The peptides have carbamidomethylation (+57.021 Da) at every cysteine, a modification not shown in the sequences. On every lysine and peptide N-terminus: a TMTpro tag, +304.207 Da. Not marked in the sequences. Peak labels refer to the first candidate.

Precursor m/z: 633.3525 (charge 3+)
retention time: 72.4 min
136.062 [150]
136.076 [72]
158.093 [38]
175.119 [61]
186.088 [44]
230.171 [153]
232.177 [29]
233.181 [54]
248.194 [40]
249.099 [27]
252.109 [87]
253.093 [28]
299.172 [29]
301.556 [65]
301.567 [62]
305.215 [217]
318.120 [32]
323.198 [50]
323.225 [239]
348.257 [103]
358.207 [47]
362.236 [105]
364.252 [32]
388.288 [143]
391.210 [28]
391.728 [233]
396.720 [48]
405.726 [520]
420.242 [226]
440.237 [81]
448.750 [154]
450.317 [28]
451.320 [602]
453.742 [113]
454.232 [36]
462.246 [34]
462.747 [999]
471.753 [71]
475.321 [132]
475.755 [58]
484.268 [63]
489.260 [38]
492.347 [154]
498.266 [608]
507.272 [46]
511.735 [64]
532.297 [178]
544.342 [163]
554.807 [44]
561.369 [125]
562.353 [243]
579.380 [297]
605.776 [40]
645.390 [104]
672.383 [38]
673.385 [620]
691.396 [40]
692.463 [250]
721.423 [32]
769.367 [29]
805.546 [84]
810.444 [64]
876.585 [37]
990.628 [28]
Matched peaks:
* 462.747 = b6-H3PO4++
* 673.385 = b4-H3PO4
* 498.266 = b7-H3PO4++
* 451.320 = y1
* 405.726 = b5-H3PO4++
* 579.380 = y2
* 692.463 = y3
* 562.353 = y2-NH3
* 305.215 = whole tag
* 544.342 = b3-H3PO4
* 475.321 = b2
* 561.369 = y2-H2O
* 362.236 = b1
* 252.109 = internal HN
* 805.546 = y4
* 511.735 = b6++
* 810.444 = b5-H3PO4
* 186.088 = internal NA
* 554.807 = b8-H3PO4++
* 158.093 = internal NA-CO
* 876.585 = y5
* 299.172 = internal NAL
* 990.628 = y6
Possible identities:
  GLS(ph)EHNALLQK [very high, 99%]
Elemental formula: C68[13C]14H139N18[15N]4O26P
Monoisotopic mass: 1897.0320 Da
Explained intensity: 62%
Bond coverage: 8 of 10
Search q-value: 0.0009
Source protein: Voltage-dependent N-type calcium channel subunit alpha-1B (Cacna1b, O55017)
Stretches of unproven order: S3-H5

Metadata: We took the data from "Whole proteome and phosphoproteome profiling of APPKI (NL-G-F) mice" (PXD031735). The sample under study is from Mus musculus. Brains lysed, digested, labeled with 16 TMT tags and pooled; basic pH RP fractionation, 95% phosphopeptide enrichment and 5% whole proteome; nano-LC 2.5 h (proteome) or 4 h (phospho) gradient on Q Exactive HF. Recorded for this sample: material: brain. The digest was prepared with trypsin. Spectra were recorded on Q Exactive HF using HCD fragmentation.